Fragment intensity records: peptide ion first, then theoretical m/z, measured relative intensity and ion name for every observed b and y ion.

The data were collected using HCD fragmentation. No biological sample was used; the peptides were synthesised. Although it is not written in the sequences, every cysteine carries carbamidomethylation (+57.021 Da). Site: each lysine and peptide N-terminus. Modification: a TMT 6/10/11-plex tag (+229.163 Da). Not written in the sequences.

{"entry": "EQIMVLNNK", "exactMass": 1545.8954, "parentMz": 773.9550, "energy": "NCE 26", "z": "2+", "mz_values": [359.213,376.276,487.271,490.319,600.355,604.362,717.446,731.396,816.514,830.464,943.548,947.555,1060.639,1188.697], "intensity_values": [100.00,33.33,100.00,33.33,100.00,66.65,100.00,100.00,66.65,100.00,66.65,100.00,66.65,66.65], "label": ["b1","y1","b2","y2","b3","y3","y4","b4","y5","b5","b6","y6","y7","y8"]}

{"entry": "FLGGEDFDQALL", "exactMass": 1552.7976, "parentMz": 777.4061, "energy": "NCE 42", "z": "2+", "mz_values": [245.186,377.239,490.323,547.344,604.366,733.408,848.435,995.504,1110.531,1238.589], "intensity_values": [6.00,26.00,24.00,23.00,21.00,28.00,100.00,7.00,27.00,4.00], "label": ["y2","b1","b2","b3","b4","b5","b6","b7","b8","b9"]}

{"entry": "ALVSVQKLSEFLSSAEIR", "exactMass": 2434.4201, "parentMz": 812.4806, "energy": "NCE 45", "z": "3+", "mz_values": [175.119,288.203,301.207,414.291,417.246,513.360,575.315,592.892,600.392,649.434,662.347,692.950,699.460,757.471,775.431,804.962,827.519,831.006,868.991,887.548,918.525,922.499,931.064,962.041,974.580,1011.575,1051.542,1068.117,1138.574,1251.658,1608.916,1736.974], "intensity_values": [71.00,77.00,100.00,91.02,3.00,49.00,9.00,22.00,52.98,11.00,14.00,10.00,18.01,31.01,11.00,2.00,18.99,13.00,2.00,5.00,2.00,22.00,2.00,3.00,2.00,2.00,9.00,1.00,26.00,20.00,3.00,2.00], "label": ["y1","y2","b1","b2","y3","b3","y5","b7 2+","b4","b8 2+","y6","b9 2+","b5","b10 2+","y7","y12 2+","b6","b11 2+","y13 2+","b12 2+","y14 2+","y8","b13 2+","y15 2+","b14 2+","y16 2+","y9","y17 2+","y10","y11","y12","y13"]}

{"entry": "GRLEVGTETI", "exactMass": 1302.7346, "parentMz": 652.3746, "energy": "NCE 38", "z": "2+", "mz_values": [132.102,233.150,287.192,362.192,392.748,421.258,443.293,471.782,536.303,586.827,619.330,685.419,784.488,841.509,942.557,1071.600,1172.647], "intensity_values": [20.00,46.00,2.00,1.00,7.00,11.00,6.00,21.00,100.00,42.99,2.00,10.00,2.00,5.00,4.00,13.00,2.00], "label": ["y1","y2","b1","y3","b5 2+","b6 2+","b2","b7 2+","b8 2+","b9 2+","y6","b4","b5","b6","b7","b8","b9"]}

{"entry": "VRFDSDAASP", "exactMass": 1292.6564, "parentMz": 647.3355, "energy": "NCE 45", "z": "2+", "mz_values": [116.071,203.103,329.239,417.737,475.251,485.340,510.769,546.288,632.408,747.435,834.467,949.494,1020.531,1091.568], "intensity_values": [75.00,25.00,7.00,4.00,100.00,4.00,13.00,5.00,1.00,11.00,2.00,26.00,5.00,1.00], "label": ["y1","y2","b1","b5 2+","b6 2+","b2","b7 2+","b8 2+","b3","b4","b5","b6","b7","b8"]}

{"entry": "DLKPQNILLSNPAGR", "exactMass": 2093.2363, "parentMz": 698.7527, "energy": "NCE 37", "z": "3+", "mz_values": [175.119,232.140,303.178,345.197,400.230,408.273,456.800,458.281,514.273,520.829,577.850,601.305,634.392,640.359,690.934,714.389,747.476,790.992,815.539,818.988,827.473,848.014,875.530,932.059,940.557,1040.651,1054.600,1154.693,1182.659,1267.777,1279.712], "intensity_values": [22.00,4.00,2.00,37.01,25.00,56.01,5.00,15.00,9.00,26.00,100.00,32.01,68.99,3.00,58.98,39.99,25.00,12.00,12.00,10.00,45.00,16.00,22.00,1.00,14.00,1.00,13.00,3.00,4.00,1.00,47.00], "label": ["y1","y2","y3","b1","y4","b3 2+","b4 2+","b2","y5","b5 2+","b6 2+","y6","b7 2+","y12 2+","b8 2+","y7","b9 2+","b10 2+","b3","y13 2+","y8","b11 2+","y14 2+","b13 2+","y9","b5","y10","b6","y11","b7","y12"]}